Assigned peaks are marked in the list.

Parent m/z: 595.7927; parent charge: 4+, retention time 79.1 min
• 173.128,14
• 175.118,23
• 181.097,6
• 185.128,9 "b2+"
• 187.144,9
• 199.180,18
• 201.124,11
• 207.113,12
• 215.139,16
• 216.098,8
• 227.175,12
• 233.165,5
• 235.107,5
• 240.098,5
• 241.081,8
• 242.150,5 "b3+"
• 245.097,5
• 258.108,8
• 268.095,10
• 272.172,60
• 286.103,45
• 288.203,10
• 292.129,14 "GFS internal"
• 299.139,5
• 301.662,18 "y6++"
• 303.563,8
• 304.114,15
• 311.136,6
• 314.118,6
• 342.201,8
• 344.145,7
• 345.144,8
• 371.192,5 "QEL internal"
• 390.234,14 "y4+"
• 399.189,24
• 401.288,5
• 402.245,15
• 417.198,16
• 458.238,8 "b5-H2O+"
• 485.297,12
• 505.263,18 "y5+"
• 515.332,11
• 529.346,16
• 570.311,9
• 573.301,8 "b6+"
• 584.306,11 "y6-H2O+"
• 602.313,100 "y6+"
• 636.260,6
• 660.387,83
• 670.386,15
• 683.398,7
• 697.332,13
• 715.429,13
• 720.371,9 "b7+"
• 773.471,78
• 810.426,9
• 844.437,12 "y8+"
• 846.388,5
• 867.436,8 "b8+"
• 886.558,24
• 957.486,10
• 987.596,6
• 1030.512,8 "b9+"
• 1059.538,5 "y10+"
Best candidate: LAGFSPFFYYQSQELPN[Deamidated]GSVK
Confidence: 99%
PTMs: deamidation on N17; Calculated monoisotopic mass: 2379.1423 Da; Precursor mass error: -0.3 ppm; Intensity explained: 25%; Source protein: Na(+)/H(+) exchange regulatory cofactor NHE-RF3 (PDZK1, Q3T0X8); Position in protein: 329-349; Neutral mass: 2379.142 Da; Residues the ladder does not order: L1-A2, F4-P6, Y10-Q11, S12-Q13, E14-L15, G18-K21

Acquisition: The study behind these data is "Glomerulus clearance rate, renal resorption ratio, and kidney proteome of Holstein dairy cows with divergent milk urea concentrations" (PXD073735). The sample comes from Bos taurus. enzyme=trypsin. Instrument | Q Exactive HF.